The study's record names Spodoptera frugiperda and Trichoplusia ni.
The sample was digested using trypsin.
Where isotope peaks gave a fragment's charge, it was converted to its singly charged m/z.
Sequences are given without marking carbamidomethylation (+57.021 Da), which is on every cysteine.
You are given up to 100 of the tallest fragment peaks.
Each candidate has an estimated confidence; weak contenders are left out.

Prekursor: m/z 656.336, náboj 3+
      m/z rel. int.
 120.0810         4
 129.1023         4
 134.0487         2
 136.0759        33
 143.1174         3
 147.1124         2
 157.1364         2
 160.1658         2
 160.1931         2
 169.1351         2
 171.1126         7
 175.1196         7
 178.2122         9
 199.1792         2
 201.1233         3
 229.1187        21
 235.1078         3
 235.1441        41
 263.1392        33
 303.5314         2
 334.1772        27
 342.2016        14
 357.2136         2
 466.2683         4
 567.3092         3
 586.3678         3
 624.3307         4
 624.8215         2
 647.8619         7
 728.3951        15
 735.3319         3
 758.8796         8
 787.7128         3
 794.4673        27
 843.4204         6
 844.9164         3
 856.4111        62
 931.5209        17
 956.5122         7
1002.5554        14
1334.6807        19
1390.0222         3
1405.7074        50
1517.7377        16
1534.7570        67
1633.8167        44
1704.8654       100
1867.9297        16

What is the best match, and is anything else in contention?
VYAVEASNMAHHAQALVR
Confidence: 99%

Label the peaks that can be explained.
136.0759 [imm(Y)] | 143.1174 [int AV-CO] | 171.1126 [int AV] | 175.1196 [y1] | 201.1233 [int VE-CO] | 229.1187 [int VE] | 235.1078 [int YA] | 235.1441 [a2] | 263.1392 [b2] | 334.1772 [b3] | 466.2683 [y8++] | 567.3092 [y10++] | 586.3678 [y5] | 624.3307 [y11++] | 758.8796 [y14-H2O++] | 794.4673 [y7] | 931.5209 [y8] | 1002.5554 [y9] | 1334.6807 [y12] | 1405.7074 [y13] | 1517.7377 [y14-NH3] | 1534.7570 [y14] | 1633.8167 [y15] | 1704.8654 [y16] | 1867.9297 [y17]

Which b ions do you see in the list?
b2 and b3.

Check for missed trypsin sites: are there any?
None present.

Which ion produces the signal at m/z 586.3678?
That peak, m/z 586.3678, is y5: the last 5 residues (QALVR), charge 1+.

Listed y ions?
y1, y5, y7, y8, y9, y10, y11, y12, y13, y14, y15, y16 and y17.